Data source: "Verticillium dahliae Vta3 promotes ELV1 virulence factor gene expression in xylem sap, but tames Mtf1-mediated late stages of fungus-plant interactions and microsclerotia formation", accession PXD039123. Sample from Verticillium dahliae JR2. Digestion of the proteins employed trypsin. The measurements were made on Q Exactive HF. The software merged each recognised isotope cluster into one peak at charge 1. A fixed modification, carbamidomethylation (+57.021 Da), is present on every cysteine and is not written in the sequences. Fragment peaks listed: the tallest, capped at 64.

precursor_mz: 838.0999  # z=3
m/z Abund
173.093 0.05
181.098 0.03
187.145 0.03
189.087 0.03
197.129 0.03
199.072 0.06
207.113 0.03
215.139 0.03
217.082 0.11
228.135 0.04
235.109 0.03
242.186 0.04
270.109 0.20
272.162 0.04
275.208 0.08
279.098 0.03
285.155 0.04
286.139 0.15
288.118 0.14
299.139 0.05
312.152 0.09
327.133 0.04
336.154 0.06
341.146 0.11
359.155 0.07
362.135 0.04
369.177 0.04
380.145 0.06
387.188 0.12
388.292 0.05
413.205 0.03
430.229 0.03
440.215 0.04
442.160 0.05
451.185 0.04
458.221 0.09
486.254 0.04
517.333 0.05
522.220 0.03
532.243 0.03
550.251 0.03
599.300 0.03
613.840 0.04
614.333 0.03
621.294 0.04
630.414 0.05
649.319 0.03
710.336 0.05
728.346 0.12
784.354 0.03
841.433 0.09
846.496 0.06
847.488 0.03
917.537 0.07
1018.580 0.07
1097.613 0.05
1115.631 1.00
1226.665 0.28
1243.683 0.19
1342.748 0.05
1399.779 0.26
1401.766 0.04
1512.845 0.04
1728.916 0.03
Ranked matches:
* VADTAYYDTLGVQPTASELEIKK, 0.99
Monoisotopic mass: 2511.2745 Da; Error: +1.4 ppm; Matched intensity: 85%; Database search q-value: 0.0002; Neutral mass: 2511.278 Da; Order not shown by the fragments: V1-D3, D8-T9, S17-E18
Peak labels: 1115.631 -> y_10, 1226.665 -> y_11-NH3, 1399.779 -> y_13, 270.109 -> int(ADT-H2O), 1243.683 -> y_11, 286.139 -> b_3, 288.118 -> int(ADT), 387.188 -> b_4, 217.082 -> int(DT), 458.221 -> b_5, 275.208 -> y_2, 359.155 -> int(ADTA), 1018.580 -> y_9, 917.537 -> y_8, 380.145 -> int(YDT), 336.154 -> int(TAY), 846.496 -> y_7, 199.072 -> int(DT-H2O), 299.139 -> int(YY-CO), 442.160 -> int(YYD), 388.292 -> y_3, 630.414 -> y_5, 173.093 -> int(TA), 1097.613 -> y_10-H2O, 1342.748 -> y_12, 517.333 -> y_4, 369.177 -> b_4-H2O, 362.135 -> int(YDT-H2O), 621.294 -> b_6, 440.215 -> b_5-H2O, 613.840 -> y_11-NH3^2+, 228.135 -> int(VQ), 451.185 -> int(DTAY), 272.162 -> int(TLG), 1512.845 -> y_14, 327.133 -> int(YY), 285.155 -> int(GVQ), 242.186 -> int(IK), 197.129 -> int(TL-H2O), 279.098 -> int(YD), 189.087 -> int(DT-CO), 235.109 -> int(AY), 215.139 -> int(TL), 430.229 -> a_5, 187.145 -> int(TL-CO), 599.300 -> int(PTASEL), 207.113 -> int(AY-CO), 1728.916 -> y_16, 784.354 -> b_7